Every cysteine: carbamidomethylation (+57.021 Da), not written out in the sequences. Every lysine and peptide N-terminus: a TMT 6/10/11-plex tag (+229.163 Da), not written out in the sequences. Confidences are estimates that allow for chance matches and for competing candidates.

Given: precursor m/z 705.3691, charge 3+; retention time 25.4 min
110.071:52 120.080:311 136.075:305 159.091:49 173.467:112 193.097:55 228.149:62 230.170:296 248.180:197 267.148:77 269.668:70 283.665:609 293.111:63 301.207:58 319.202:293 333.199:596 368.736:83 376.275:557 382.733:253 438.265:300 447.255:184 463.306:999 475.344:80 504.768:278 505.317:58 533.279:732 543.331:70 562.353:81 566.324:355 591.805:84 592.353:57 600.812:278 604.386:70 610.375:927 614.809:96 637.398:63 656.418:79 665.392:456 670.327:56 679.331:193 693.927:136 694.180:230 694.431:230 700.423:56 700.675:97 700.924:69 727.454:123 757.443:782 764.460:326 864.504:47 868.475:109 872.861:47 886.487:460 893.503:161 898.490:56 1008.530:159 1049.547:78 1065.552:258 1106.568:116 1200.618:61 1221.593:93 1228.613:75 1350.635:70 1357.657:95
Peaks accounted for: 110.071 [imm(H)]; 120.080 [imm(F)]; 136.075 [imm(Y)]; 230.170 [whole tag]; 283.665 [b3²⁺]; 293.111 [int. YE]; 301.207 [b1]; 333.199 [b4²⁺]; 376.275 [y1]; 382.733 [b5²⁺]; 438.265 [b2]; 447.255 [b6²⁺]; 463.306 [y2]; 504.768 [b7²⁺]; 533.279 [b8²⁺]; 566.324 [b3]; 610.375 [y3]; 614.809 [b9²⁺]; 637.398 [a4]; 665.392 [b4]; 670.327 [b10-H2O²⁺]; 679.331 [b10²⁺]; 757.443 [y4]; 764.460 [b5]; 868.475 [y5-H2O]; 886.487 [y5]; 893.503 [b6]; 1008.530 [b7]; 1049.547 [y6]; 1065.552 [b8]; 1106.568 [y7]; 1200.618 [a9]; 1221.593 [y8]; 1228.613 [b9]; 1350.635 [y9]; 1357.657 [b10]
Proposed peptide: AHQVVEDGYEFFSK - firm, 99%
Modifications: only the fixed ones
Calculated monoisotopic mass: 2113.0886 Da
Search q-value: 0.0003
From protein: Serine/threonine-protein phosphatase (CTHT_0069360, G0SHA9)
Location: 247-260
Neutral mass: 2113.085 Da
Order not shown by the fragments: none

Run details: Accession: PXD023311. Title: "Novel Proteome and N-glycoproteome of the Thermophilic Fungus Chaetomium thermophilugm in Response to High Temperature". Sample source (organism): Thermochaetoides thermophila. The sample: strain: CGMCC 3.17990; material: mycelium; medium: CCM medium; time: 3 days growth; temperature: 30, 50 and 55 °C mixed in one TMT set; fraction: 8. The digestion used trypsin. Setup: Q Exactive Plus, HCD.